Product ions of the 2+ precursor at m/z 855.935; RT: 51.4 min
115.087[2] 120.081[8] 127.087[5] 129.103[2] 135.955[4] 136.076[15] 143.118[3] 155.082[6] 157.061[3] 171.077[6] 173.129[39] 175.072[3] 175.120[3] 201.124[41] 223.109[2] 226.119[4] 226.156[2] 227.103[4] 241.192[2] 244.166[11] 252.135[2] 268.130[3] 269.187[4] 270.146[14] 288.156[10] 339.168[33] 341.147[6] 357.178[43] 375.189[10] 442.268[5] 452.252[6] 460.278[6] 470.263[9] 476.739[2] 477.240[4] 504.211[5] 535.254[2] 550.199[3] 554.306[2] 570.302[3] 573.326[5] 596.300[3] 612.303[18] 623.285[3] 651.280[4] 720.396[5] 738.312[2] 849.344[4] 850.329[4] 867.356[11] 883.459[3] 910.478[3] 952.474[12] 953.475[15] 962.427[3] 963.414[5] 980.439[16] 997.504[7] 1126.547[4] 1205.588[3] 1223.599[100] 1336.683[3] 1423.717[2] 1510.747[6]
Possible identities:
1) SISSIPENYFSELPK - 0.99
Mods: none
Chemical formula: C78H119N17O26
Calculated mass: 1709.8512 Da
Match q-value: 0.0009
Specificity: one end was not made by the enzyme
Stretches of unproven order: S1-I2, S11-L13, P14-K15
Fragment annotation:
120.081	Imm-F
129.103	y1-H2O
136.076	Imm-Y
157.061	int SS-H2O
173.129	a2
175.072	int SS
201.124	b2
226.156	y2-H2O
227.103	int PE
244.166	y2
270.146	b3-H2O
288.156	b3
341.147	int PEN
357.178	b4-H2O
375.189	b4
470.263	b5-H2O
504.211	int PENY
573.326	y5
612.303	y10^2+
651.280	int PENYF
720.396	y6
738.312	int PENYFS
883.459	y7
997.504	y8
1126.547	y9
1205.588	y10-H2O
1223.599	y10
1336.683	y11
1423.717	y12
1510.747	y13

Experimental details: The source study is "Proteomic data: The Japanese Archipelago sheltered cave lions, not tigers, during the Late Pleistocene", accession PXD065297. Modern bone powder (20 mg) incubated in 50 mM ammonium bicarbonate at 65 °C, BCA-quantified, 20 µg digested overnight with trypsin, C18 StageTip cleanup; nanoLC C18 15 cm column, 77-min gradient, Orbitrap DDA. Proteolytic enzyme: trypsin. How were the spectra acquired? On Orbitrap Exploris 480, using HCD.